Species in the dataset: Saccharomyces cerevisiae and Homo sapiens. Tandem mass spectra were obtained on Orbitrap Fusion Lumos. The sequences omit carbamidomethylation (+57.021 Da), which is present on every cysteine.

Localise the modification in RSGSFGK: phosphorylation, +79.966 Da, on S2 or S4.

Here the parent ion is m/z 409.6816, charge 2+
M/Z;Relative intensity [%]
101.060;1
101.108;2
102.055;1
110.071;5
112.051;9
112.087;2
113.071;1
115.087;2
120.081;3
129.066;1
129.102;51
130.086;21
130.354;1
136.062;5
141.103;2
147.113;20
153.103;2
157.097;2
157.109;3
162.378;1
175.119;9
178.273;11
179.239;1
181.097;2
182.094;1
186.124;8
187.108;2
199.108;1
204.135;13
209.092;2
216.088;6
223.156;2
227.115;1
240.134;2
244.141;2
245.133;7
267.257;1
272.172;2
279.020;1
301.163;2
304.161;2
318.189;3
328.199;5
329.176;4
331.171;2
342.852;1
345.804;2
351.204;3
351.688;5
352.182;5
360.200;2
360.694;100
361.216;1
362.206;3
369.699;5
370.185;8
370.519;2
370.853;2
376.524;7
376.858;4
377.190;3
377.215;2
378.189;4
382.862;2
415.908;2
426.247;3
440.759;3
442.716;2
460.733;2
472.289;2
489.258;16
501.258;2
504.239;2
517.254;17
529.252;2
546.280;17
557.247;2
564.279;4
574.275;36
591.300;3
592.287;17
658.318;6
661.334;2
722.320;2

The location is S4: RSGS(+79.97)FGK. Evidence: b2 at 244.141 and b3 at 301.163. Fits S4. Does not fit S2.

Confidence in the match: confident
Matched peaks: prec-H3PO4^2 = 360.694 | y1-H2O = 129.102 | b6-H3PO4 = 574.275 | y1-NH3 = 130.086 | y1 = 147.113 | b5-H3PO4 = 517.254 | y2 = 204.135 | y2-H2O = 186.124 | b4-H3PO4 = 370.185 | y6-H3PO4 = 564.279 | y3 = 351.204 | Imm-F = 120.081 | Imm-R-NH3 = 112.087 | b2 = 244.141 | y2-NH3 = 187.108 | Imm-K = 101.108 | b3 = 301.163 | b2-NH3 = 227.115